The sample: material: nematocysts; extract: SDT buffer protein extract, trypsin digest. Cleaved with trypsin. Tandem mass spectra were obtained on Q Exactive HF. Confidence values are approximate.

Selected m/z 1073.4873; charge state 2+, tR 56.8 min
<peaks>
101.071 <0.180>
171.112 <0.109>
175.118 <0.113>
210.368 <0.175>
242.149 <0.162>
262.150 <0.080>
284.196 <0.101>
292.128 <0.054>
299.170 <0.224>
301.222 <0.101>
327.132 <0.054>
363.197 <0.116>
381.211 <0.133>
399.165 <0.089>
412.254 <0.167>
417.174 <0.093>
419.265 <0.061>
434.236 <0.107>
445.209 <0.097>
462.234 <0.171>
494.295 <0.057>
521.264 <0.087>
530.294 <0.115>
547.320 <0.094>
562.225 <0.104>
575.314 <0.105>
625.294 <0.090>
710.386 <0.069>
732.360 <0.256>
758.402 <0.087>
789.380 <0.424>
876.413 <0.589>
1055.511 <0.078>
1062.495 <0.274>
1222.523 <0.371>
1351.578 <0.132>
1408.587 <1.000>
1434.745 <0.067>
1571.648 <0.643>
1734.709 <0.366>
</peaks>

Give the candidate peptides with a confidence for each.
IGLQYYGEC[Carbamidomethyl]WSGPNSATSR (confident, 99%)

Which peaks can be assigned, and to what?
y13+ 1408.59, y14+ 1571.65, y9+ 876.41, y8+ 789.38, y11+ 1222.52, y15+ 1734.71, y10+ 1062.50, y7+ 732.36, internal GLQ 299.17, immonium Q 101.07, internal GLQY 462.23, b4+ 412.25, internal LQ 242.15, y3+ 363.20, y1+ 175.12, b2+ 171.11, y4+ 434.24, b5+ 575.31, b3+ 284.20, a5+ 547.32, y5+ 521.26, y2+ 262.15, internal YY 327.13, internal QY 292.13

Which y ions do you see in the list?
y1, y2, y3, y4, y5, y7, y8, y9, y10, y11, y13, y14 and y15.